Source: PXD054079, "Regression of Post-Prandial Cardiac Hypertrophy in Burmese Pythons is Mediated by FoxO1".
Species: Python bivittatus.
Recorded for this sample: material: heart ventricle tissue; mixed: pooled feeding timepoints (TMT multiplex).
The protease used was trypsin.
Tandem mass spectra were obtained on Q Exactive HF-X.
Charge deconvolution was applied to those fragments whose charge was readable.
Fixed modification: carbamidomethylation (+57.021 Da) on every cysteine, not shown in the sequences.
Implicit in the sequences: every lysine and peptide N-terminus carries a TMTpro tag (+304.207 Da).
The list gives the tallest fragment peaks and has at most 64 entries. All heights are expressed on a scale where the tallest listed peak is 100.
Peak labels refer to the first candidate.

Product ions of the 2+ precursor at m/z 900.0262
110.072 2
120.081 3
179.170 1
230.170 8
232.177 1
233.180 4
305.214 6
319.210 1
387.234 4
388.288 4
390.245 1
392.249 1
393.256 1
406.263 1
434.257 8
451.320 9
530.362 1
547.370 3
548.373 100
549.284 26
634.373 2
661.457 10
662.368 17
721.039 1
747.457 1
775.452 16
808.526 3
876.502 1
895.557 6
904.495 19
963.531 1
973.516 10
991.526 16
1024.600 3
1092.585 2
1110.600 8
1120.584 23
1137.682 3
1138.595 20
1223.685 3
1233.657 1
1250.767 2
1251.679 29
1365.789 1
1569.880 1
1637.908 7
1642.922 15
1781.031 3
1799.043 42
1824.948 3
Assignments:
  451.320 y1
  661.457 y3
  808.526 y4
  895.557 y5
  1024.600 y6
  1137.682 y7
  1250.767 y8
  549.284 b2
  662.368 b3
  775.452 b4
  904.495 b5
  991.526 b6
  1138.595 b7
  973.516 b6-H2O
  1120.584 b7-H2O
  392.249 a1
  634.373 a3
  747.457 a4
  876.502 a5
  963.531 a6
  1110.600 a7
  1799.043 precursor
  120.081 imm. F
  305.214 tag ion
Best match: DEILESFPIK, moderate; or DEILESPFIK, very low